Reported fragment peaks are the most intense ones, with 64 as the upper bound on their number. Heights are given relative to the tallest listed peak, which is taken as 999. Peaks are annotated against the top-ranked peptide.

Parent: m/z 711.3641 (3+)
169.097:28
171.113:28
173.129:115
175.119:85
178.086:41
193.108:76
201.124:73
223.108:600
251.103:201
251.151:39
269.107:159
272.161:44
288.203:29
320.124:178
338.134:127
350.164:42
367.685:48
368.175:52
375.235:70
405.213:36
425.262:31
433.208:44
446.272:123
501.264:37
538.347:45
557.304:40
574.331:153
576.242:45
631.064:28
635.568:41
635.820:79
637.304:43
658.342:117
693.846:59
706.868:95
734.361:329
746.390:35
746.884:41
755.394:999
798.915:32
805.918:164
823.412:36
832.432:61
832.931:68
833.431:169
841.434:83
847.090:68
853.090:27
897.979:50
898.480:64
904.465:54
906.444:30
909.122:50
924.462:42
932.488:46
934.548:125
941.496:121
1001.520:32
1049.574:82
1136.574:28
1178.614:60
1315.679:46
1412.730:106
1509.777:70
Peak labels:
  175.119 y1
  288.203 y2
  425.262 y3
  538.347 y4
  934.548 y8
  1049.574 y9
  1178.614 y10
  1315.679 y11
  658.342 y11 2+
  1412.730 y12
  706.868 y12 2+
  1509.777 y13
  755.394 y13 2+
  805.918 y14 2+
  841.434 y15 2+
  897.979 y16 2+
  941.496 y17 2+
  251.103 b2
  338.134 b3
  746.390 y13-H2O 2+
  746.884 y13-NH3 2+
  832.432 y15-H2O 2+
  832.931 y15-NH3 2+
  932.488 y17-H2O 2+
  320.124 b3-H2O
  433.208 b4-H2O
  223.108 a2
  173.129 internal SI-CO
  201.124 internal SI
  251.151 internal LH
  272.161 internal SIA
  576.242 internal PPHED
  898.480 y16 2+ iso1
Hits:
1. SYSIATPPHEDGPIELHIR (prob. 0.99)
PTMs: none; Chemical formula: C95H146N26O30; Theoretical neutral mass: 2131.0698 Da; Matched intensity: 66%; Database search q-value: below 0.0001; Protein's organism: Cupriavidus necator; Neutral mass: 2131.070 Da
Probably co-isolated: HMVLAAAETHPDIPIVLHQDHGSSPAVC[+57.0215]QASIR (5+), giving b2 269.107, b3 368.175, y3 375.235, y4 446.272, y5 574.331, y6 734.361, b8 823.412, y7 833.431, y8 904.465, b9 924.462, y9 1001.520

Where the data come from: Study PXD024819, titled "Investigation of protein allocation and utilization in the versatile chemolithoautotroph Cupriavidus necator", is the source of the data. Taxonomy: Cupriavidus necator H16. Conditions of this sample: strain: H16 (DSM 428); genome: GCA_000009285.2; material: whole cells; setting: chemostat steady state; medium: minimal medium, ammonium limitation (fructose carbon source); dilution rate: 0.20 per hour. Digested with trypsin. Mass spectrometer: Q Exactive HF. Fragmentation method: HCD.